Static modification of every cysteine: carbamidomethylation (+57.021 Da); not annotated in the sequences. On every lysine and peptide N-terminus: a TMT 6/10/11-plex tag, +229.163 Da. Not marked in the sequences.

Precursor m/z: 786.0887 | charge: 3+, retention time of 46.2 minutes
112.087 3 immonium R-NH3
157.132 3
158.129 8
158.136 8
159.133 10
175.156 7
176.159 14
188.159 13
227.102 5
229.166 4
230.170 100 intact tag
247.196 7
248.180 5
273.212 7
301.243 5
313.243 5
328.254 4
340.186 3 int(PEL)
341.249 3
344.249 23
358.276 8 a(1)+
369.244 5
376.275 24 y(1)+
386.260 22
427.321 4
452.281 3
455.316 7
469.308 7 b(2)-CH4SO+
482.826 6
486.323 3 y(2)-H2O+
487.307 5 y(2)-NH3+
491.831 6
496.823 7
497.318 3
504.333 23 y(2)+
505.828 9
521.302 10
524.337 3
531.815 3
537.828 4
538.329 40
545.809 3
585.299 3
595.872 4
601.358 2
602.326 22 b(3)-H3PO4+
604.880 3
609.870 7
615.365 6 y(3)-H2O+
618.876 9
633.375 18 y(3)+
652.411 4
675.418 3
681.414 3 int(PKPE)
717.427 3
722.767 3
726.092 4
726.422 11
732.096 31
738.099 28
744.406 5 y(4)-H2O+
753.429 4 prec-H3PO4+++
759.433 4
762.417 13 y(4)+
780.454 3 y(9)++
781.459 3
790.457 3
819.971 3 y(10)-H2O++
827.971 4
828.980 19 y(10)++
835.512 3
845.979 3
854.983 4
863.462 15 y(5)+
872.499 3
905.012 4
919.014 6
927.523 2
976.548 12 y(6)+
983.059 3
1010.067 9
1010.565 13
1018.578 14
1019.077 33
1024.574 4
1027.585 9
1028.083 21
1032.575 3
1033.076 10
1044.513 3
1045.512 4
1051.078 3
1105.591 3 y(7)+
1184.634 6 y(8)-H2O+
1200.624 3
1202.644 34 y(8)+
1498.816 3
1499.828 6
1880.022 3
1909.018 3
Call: RM[+15.9949]S[+79.9663]PKPELTEEQK (prob. 0.99)
Molecular formula: C90[13C]12H174N22[15N]3O33PS; Calculated mass: 2355.2478 Da; Error: -1.5 ppm; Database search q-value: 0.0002; Protein: Centrin-2 (CETN2, P41208); Location: 18-30; Residues the ladder does not order: R1-S3

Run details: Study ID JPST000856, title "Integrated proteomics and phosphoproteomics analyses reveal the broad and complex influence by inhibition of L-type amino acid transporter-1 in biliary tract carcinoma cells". The sample is from Homo sapiens. The sample: strain: KKU-100; material: biliary tract cancer cells; extract: IMAC phosphopeptide enrichment. The proteins underwent trypsin digestion. Note that the instrument was Q Exactive.